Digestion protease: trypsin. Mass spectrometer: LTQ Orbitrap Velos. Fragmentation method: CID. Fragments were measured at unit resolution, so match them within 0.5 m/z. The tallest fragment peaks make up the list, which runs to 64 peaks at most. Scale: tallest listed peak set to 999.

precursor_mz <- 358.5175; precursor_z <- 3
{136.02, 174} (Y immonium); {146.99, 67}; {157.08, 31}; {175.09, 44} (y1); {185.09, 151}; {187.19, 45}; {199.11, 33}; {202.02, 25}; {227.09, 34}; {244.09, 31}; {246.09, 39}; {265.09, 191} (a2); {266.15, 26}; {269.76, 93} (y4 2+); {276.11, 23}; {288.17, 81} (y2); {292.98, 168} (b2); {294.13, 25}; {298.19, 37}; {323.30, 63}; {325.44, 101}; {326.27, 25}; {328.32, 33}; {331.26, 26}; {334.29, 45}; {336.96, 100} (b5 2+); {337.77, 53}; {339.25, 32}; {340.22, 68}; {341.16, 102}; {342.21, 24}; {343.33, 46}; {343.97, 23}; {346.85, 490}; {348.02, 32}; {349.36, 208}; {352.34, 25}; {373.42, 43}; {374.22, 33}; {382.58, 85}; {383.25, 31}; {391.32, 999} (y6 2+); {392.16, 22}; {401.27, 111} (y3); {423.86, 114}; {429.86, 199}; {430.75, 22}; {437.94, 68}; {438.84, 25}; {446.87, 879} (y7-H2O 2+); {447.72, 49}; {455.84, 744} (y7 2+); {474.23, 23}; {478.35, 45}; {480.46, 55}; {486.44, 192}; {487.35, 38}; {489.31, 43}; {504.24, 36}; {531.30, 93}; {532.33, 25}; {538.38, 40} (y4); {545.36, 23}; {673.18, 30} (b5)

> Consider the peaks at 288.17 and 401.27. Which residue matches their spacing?
With a residue mass of 113.08, leucine or isoleucine (L/I) matches the gap of 113.10.

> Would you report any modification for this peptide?
No modification to report.

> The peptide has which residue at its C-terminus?
Arginine, i.e. R.

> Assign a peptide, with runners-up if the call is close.
YENEHIIR
ID confidence: almost certain
Alternatives: n/a

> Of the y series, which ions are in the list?
y1, y2, y3, y4, y6 and y7.

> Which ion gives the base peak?
m/z 391.32: y6 2+, the last 6 residues (NEHIIR), charge 2+.